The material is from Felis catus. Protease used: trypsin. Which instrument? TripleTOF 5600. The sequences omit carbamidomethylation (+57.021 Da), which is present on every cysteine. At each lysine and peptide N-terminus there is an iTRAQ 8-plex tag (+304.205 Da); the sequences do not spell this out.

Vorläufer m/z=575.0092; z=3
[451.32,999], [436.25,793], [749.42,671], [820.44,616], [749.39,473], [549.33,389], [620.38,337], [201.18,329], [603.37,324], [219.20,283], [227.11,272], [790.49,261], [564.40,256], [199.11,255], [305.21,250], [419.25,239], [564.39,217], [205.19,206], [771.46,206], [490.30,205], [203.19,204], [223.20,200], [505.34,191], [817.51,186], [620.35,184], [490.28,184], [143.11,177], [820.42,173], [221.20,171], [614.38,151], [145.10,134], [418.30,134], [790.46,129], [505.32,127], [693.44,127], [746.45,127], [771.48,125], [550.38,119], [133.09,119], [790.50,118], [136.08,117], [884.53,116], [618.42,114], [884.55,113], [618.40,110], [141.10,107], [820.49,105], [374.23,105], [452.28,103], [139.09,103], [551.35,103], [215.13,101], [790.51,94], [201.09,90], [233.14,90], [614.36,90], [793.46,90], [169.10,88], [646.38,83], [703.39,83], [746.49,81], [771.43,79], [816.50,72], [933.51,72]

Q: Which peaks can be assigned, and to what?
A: {"451.32": "y1 +K", "564.40": "y2 +L", "693.44": "y3 +E", "790.50": "y4 +P", "436.25": "b1 +M", "549.33": "b2 +I", "620.38": "b3 +A", "749.42": "b4 +E", "820.44": "b5 +A", "305.21": "intact tag"}

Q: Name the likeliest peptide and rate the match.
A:
#1 MIAEALPELK 0.99

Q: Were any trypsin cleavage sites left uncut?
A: It has none.